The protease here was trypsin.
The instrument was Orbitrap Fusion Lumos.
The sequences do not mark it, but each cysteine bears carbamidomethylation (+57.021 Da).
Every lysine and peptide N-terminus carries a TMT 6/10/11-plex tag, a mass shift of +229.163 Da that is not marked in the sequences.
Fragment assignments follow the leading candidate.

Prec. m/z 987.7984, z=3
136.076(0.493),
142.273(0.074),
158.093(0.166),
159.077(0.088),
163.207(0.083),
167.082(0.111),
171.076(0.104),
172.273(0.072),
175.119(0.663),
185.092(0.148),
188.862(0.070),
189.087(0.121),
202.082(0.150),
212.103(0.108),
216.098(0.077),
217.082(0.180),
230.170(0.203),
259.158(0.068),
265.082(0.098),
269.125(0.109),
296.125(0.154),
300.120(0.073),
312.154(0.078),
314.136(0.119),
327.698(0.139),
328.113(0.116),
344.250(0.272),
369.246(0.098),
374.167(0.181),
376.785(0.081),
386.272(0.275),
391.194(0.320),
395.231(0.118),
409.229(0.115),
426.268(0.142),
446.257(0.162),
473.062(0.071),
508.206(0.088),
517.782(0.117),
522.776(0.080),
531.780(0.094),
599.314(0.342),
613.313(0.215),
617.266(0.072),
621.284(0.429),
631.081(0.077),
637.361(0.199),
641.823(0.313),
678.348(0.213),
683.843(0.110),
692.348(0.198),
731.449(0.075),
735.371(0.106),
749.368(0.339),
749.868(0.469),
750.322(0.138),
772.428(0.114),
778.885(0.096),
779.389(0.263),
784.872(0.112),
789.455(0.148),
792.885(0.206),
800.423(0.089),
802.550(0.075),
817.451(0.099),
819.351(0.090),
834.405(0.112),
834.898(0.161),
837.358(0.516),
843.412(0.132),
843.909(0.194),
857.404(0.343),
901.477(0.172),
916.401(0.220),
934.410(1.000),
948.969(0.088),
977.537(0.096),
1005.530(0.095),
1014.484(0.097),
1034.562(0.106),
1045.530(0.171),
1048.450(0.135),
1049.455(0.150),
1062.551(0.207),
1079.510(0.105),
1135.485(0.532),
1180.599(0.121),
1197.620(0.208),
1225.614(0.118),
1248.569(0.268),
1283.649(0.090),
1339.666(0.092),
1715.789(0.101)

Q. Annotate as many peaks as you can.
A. y1 +R (175.12); y3 +SE (391.19); y5 +TE (621.28); y6 +E (750.32); y7 +S (837.36); y8 +P (934.41); y9 +N (1048.45); y10 +S (1135.49); y11 +L (1248.57); b1 +R (386.27); b4^2 +GPN (327.70); b5 +Y (817.45); b5^2 (409.23); b7 +TS (1005.53); b8 +G (1062.55); b8^2 (531.78); b9 +Y (1225.61); b9^2 (613.31); b10^2 +G (641.82); b11^2 +T (692.35); b12^2 +N (749.37); b13^2 +S (792.89); b14^2 +E (857.40); b17^2 +LSN (1014.48); y1-17 (158.09); y3-17 (374.17); y7-18 (819.35); y8-18 (916.40); b2-17 (426.27); b4-17 (637.36); b5-17 (800.42); b6-17 (901.48); b8-17 (1045.53); b8-18^2 (522.78); a5 (789.46); a7 (977.54); a8 (1034.56); a9 (1197.62); int GT (159.08); int PS-18 (167.08); int TS-18 (171.08); int PS (185.09); int TS (189.09); int NS (202.08); int PN (212.10); int TN (216.10); int SE (217.08); int GPN (269.13); int PSE-18 (296.13); int PSE (314.14); imm Y (136.08); cleaved tag (230.17); b12^2 13C (749.87); y9 13C (1049.46)

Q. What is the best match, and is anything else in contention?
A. RGPNYTSGYGTNSELSNPSETESER (99%)

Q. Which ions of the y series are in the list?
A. y1, y3, y5, y6, y7, y8, y9, y10 and y11.

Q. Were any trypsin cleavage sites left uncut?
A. Yes; the enzyme missed 1, after R1.

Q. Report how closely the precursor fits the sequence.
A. The expected m/z is 987.7935, making the error +5.0 ppm.

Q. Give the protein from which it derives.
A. RNA-binding protein FXR1 (Fxr1, Q61584), residues 420 to 444.